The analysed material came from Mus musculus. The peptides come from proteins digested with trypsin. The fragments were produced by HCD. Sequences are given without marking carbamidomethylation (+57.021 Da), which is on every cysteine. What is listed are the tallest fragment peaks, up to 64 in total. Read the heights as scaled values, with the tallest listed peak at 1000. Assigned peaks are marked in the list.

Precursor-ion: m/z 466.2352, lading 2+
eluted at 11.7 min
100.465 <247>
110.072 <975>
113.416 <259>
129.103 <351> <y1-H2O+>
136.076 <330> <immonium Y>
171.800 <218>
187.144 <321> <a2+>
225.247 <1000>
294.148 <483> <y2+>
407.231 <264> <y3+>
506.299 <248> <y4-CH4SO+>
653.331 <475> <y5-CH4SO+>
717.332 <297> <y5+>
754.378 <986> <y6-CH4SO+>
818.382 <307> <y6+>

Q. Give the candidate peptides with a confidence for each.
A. {"ITM(+15.99)YLM(+15.99)K": "99%"}

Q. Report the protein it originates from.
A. Sulfide:quinone oxidoreductase, mitochondrial (Sqor, Q9R112), residues 412 to 418.

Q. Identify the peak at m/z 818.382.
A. m/z 818.382, ion y6+, the last 6 residues (TMYLMK), charge 1+.